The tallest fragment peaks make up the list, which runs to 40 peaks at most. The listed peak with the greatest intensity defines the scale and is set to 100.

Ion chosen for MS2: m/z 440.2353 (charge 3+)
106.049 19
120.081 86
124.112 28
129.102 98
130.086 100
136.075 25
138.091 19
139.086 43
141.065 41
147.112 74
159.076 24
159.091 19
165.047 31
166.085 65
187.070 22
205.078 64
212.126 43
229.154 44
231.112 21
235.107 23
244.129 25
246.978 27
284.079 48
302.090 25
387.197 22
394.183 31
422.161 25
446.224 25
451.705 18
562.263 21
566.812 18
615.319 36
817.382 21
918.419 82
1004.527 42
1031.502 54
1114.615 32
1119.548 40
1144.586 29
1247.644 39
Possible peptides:
1. ADAILPPETLLK, carrying a calcium ion in place of two protons (+37.947 Da) at an undetermined site (speculative, 20%)
2. GETTSRNIELAK (speculative, 10%)
More than one peptide fits the precursor and some of the fragments.
Measured neutral mass: 1317.684 Da
Fragment annotation for the first candidate:
  129.102 y1-H2O
  130.086 y1-NH3
  147.112 y1
  159.076 a2
  187.070 b2
  229.154 y4-NH3^2
  566.812 y10^2
  615.319 y11-H2O^2
  1114.615 y10-H2O
  1247.644 y11

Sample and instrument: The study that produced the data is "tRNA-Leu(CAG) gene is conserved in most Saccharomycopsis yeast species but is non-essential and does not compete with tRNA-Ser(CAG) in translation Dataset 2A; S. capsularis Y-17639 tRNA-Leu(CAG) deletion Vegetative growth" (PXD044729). The material is from Saccharomycopsis capsularis. Recorded for this sample: strain: NRRL Y-17639; genotype: tRNA-Leu(CAG) deletion; material: cells; medium: YPD agar; time: 3 days vegetative growth. Digestion was done with trypsin. The spectra were recorded on Q Exactive. Processing: isotope clusters collapsed and converted to charge 1; other peaks left as measured.